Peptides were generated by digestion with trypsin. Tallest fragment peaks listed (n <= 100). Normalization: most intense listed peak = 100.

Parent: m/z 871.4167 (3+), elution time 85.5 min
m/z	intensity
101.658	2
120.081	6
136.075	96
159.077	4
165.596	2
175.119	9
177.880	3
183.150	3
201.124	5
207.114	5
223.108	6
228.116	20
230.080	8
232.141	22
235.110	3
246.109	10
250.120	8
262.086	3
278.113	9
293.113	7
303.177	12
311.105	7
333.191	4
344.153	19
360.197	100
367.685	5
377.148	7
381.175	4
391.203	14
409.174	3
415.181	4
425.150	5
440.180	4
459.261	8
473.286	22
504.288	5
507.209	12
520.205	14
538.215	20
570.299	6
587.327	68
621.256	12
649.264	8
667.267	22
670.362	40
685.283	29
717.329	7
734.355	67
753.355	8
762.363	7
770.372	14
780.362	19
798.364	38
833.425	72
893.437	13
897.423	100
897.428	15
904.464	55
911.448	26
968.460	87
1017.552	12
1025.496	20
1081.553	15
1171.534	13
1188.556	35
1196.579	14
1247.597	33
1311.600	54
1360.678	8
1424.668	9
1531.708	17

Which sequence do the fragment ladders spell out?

The precursor's neutral mass is 2611.228 Da, given m/z 871.4167 and charge 3+.

y-ion series, C-terminus onward, starting at 19.018 (water plus a proton):
y1 175.119: +156.101 = R
y2 232.141: +57.022 = G
y3 303.177: +71.036 = A
y4 360.197: +57.020 = G
y5 473.286: +113.089 = L/I
y6 587.327: +114.041 = N
y7 734.355: +147.028 = M(+15.99)
y8 897.423: +163.068 = Y
y9 968.460: +71.037 = A
y10 1081.553: +113.093 = L/I
y11 1196.579: +115.026 = D
y12 1311.600: +115.021 = D
y13 1424.668: +113.068 = L/I
Spacing between the final y ion and MH+: 1187.57 = an unresolved gap

Starting from a proton (1.007), the b series reads from the N-terminus:
b2 159.077: +158.070 = a gap that may be A + S, or G + T (this step gives no order)
b3 246.109: +87.032 = S
b4 409.174: +163.065 = Y
b5 538.215: +129.041 = E
b6 685.283: +147.068 = F
b7 798.364: +113.081 = L/I
b8 911.448: +113.084 = L/I
b9 1025.496: +114.048 = N
b10 1188.556: +163.060 = Y
b? 1531.708: +343.152 = an unresolved gap

Putting the steps together: (158.070 Da)SYEFLLNYLDDLAYM(ox)NLGAGR. This is not a full sequence. L = Leu or Ile.

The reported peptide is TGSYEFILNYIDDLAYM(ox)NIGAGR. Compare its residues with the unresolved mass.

158.070 = TG (calculated 158.069)
Total: 2611.226 Da calculated, 2611.228 Da from the precursor.

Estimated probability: 0.99
Assigned peaks: 175.119 = y1, 232.141 = y2, 303.177 = y3, 360.197 = y4, 473.286 = y5, 587.327 = y6, 734.355 = y7, 367.685 = y7^2+, 897.423 = y8, 968.460 = y9, 1081.553 = y10, 1196.579 = y11, 1311.600 = y12, 1424.668 = y13, 159.077 = b2, 246.109 = b3, 409.174 = b4, 538.215 = b5, 685.283 = b6, 798.364 = b7, 911.448 = b8, 1025.496 = b9, 1188.556 = b10, 1531.708 = b13, 570.299 = y6-NH3, 670.362 = y7-CH4SO, 717.329 = y7-NH3, 833.425 = y8-CH4SO, 904.464 = y9-CH4SO, 1017.552 = y10-CH4SO, 1360.678 = y13-CH4SO, 1247.597 = y22-NH3^2+, 520.205 = b5-H2O, 667.267 = b6-H2O, 780.362 = b7-H2O, 893.437 = b8-H2O, 1171.534 = b10-NH3, 381.175 = a4, 770.372 = a7, 207.114 = internal-AY-CO, 235.110 = internal-AY, 250.120 = internal-NY-CO, 262.086 = internal-M(ox)N, 278.113 = internal-NY, 293.113 = internal-YE, 311.105 = internal-YM(ox), 415.181 = internal-DDLA, 425.150 = internal-YM(ox)N, 440.180 = internal-YEF, 507.209 = internal-YIDD, 120.081 = F immonium, 136.075 = Y immonium